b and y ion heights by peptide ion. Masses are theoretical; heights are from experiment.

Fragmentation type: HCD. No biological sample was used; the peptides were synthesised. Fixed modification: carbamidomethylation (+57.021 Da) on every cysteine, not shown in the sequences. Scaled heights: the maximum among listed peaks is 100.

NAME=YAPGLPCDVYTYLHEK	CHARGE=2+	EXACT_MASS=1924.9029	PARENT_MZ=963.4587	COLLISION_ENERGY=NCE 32
147.113 <2> <y1>
235.108 <7> <b2>
276.155 <7> <y2>
389.182 <12> <b4>
413.214 <22> <y3>
502.266 <11> <b5>
526.298 <12> <y4>
664.303 <5> <y10^2>
689.362 <11> <y5>
712.829 <79> <y11^2>
769.371 <5> <y12^2>
790.409 <15> <y6>
846.409 <45> <y14^2>
953.473 <21> <y7>
1052.541 <11> <y8>
1167.568 <15> <y9>
1327.599 <15> <y10>
1424.651 <100> <y11>
1537.736 <2> <y12>
1594.757 <4> <y13>
1691.810 <5> <y14>

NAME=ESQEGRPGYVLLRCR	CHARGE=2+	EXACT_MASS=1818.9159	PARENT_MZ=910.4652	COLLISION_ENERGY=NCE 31
175.119 <65> <y1>
335.150 <28> <y2>
673.877 <100> <y11^2>
687.306 <75> <b6>
743.394 <49> <b13^2>
823.409 <97> <b14^2>
845.944 <100> <y14^2>
1103.512 <11> <b10>
1133.625 <30> <y9>
1485.781 <12> <b13>

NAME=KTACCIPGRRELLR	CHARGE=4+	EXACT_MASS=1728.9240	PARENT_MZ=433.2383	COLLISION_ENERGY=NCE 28
175.119 <2> <y1>
230.150 <1> <b2>
332.874 <1> <y8^3>
343.719 <1> <y5^2>
400.874 <1> <b10^3>
401.287 <1> <y3>
423.912 <1> <y10^3>
461.218 <1> <b4>
477.255 <5> <y11^3>
498.807 <4> <y8^2>
500.934 <35> <y12^3>
530.330 <1> <y4>
534.617 <100> <y13^3>
555.349 <1> <y9^2>
621.248 <1> <b5>
635.364 <1> <y10^2>
715.379 <2> <y11^2>
750.898 <1> <y12^2>

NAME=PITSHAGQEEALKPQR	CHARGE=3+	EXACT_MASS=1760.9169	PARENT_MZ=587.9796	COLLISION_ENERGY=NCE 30
175.119 <8> <y1>
211.144 <21> <b2>
312.192 <9> <b3>
356.727 <8> <y6^2>
399.224 <5> <b4>
400.230 <28> <y3>
421.248 <8> <y7^2>
461.225 <7> <b9^2>
525.746 <8> <b10^2>
528.325 <10> <y4>
561.265 <19> <b11^2>
578.309 <18> <y10^2>
613.828 <23> <y11^2>
641.409 <7> <y5>
682.357 <30> <y12^2>
712.446 <5> <y6>
725.873 <23> <y13^2>
776.397 <100> <y14^2>
792.400 <6> <b8>
832.939 <10> <y15^2>

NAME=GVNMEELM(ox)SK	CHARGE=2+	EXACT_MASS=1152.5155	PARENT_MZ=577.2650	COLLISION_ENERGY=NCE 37
147.113 <100> <y1>
157.097 <84> <b2>
234.145 <45> <y2>
271.140 <72> <b3>
381.180 <57> <y3>
494.264 <47> <y4>
623.307 <62> <y5>
752.349 <69> <y6>
883.390 <24> <y7>
997.433 <26> <y8>

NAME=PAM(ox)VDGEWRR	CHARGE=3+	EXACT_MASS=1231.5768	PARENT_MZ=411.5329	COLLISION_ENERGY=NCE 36
169.097 <15> <b2>
175.119 <27> <y1>
259.153 <23> <y3^2>
316.133 <5> <b3>
323.675 <1> <y4^2>
331.220 <1> <y2>
352.185 <100> <y5^2>
409.699 <7> <y6^2>
415.201 <2> <b4>
459.233 <15> <y7^2>
517.299 <4> <y3>
532.751 <3> <y8^2>
568.269 <4> <y9^2>
646.342 <1> <y4>
703.363 <5> <y5>
818.390 <3> <y6>
917.459 <2> <y7>

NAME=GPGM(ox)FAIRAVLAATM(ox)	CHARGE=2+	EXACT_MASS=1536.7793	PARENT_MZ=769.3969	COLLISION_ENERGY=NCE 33
155.081 <9> <b2>
166.053 <89> <y1>
212.103 <8> <b3>
267.101 <100> <y2>
338.138 <24> <y3>
359.138 <9> <b4>
409.175 <10> <y4>
423.718 <3> <b8^2>
459.237 <9> <b9^2>
506.207 <2> <b5>
508.771 <11> <b10^2>
522.259 <6> <y5>
565.313 <7> <b11^2>
577.244 <2> <b6>
600.832 <10> <b12^2>
621.328 <2> <y6>
636.350 <4> <b13^2>
690.328 <2> <b7>
846.429 <5> <b8>
848.466 <6> <y8>
917.466 <5> <b9>
961.550 <5> <y9>
1016.535 <15> <b10>
1032.587 <8> <y10>
1129.619 <20> <b11>
1200.656 <25> <b12>
1271.693 <23> <b13>
1372.741 <6> <b14>
1383.712 <2> <y13>

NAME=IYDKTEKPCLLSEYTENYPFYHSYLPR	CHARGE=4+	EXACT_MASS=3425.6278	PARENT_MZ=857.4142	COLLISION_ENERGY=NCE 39
175.119 <50> <y1>
258.142 <11> <y6^3>
272.172 <64> <y2>
277.155 <10> <b2>
385.256 <14> <y3>
386.709 <15> <y6^2>
392.182 <7> <b3>
468.240 <10> <y7^2>
548.319 <16> <y4>
590.301 <21> <y9^2>
621.324 <12> <b5>
635.351 <69> <y5>
750.367 <8> <b6>
772.410 <52> <y6>
878.462 <12> <b7>
935.473 <34> <y7>
1082.542 <29> <y8>
1135.545 <9> <b9>
1179.595 <100> <y9>
1248.629 <10> <b10>
1342.658 <14> <y10>
1456.701 <9> <y11>

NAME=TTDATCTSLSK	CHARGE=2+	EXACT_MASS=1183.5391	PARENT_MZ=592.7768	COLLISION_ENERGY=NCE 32
147.113 <10> <y1>
203.103 <45> <b2>
234.145 <22> <y2>
318.130 <20> <b3>
347.229 <8> <y3>
389.167 <6> <b4>
398.697 <4> <y7^2>
434.261 <13> <y4>
490.214 <2> <b5>
535.309 <14> <y5>
542.253 <3> <y10^2>
695.339 <29> <y6>
796.387 <51> <y7>
867.424 <39> <y8>
982.451 <100> <y9>
1083.499 <6> <y10>

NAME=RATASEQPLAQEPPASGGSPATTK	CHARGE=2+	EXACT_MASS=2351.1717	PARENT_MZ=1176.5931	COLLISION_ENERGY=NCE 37
147.113 <13> <y1>
228.146 <2> <b2>
248.160 <21> <y2>
329.193 <4> <b3>
349.208 <35> <y3>
400.230 <4> <b4>
420.245 <6> <y4>
487.262 <4> <b5>
517.298 <85> <y5>
604.330 <12> <y6>
616.305 <35> <b6>
641.823 <5> <b12^2>
661.352 <7> <y7>
718.373 <17> <y8>
744.363 <47> <b7>
805.405 <22> <y9>
841.416 <3> <b8>
876.442 <5> <y10>
954.500 <21> <b9>
973.495 <17> <y11>
1025.537 <27> <b10>
1070.548 <74> <y12>
1153.596 <30> <b11>
1199.590 <6> <y13>
1282.639 <100> <b12>
1379.691 <7> <b13>
1547.781 <5> <b15>
1634.813 <5> <b16>
1691.835 <3> <b17>
1835.888 <7> <b19>